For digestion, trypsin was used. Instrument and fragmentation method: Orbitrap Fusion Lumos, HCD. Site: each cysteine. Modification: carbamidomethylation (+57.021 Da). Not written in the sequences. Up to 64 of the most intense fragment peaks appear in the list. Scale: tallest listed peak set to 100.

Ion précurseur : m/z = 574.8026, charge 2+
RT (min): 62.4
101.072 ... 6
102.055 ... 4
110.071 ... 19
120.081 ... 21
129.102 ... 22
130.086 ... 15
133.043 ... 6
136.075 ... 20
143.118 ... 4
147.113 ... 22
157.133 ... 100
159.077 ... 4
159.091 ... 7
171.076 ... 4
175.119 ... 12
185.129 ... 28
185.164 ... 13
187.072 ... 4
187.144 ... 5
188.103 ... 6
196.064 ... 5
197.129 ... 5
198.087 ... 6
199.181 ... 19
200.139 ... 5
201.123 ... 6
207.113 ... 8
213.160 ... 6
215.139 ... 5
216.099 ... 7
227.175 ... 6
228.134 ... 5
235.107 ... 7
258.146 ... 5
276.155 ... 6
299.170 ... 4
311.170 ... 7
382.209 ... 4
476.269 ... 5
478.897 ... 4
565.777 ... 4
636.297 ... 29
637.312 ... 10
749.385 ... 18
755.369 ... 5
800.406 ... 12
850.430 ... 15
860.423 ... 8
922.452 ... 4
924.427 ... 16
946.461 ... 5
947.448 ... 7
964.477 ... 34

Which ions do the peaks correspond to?
147.113	y1 +K
276.155	y2 +E
476.269	y4 +SL
636.297	y5 +C
749.385	y6 +I
850.430	y7 +T
964.477	y8 +N
185.129	b2 +AI
299.170	b3 +N
129.102	y1-H2O
130.086	y1-NH3
258.146	y2-H2O
946.461	y8-H2O
947.448	y8-NH3
382.209	b4-H2O
157.133	a2
187.144	TI-CO internal
188.103	NT-CO internal
197.129	TI-H2O internal
198.087	NT-H2O internal
200.139	IN-CO internal
201.123	SL internal
215.139	TI internal
216.099	NT internal
228.134	IN internal
102.055	E immonium
133.043	C(cam) immonium

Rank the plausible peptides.
AINTICSLEK (prob. 99%)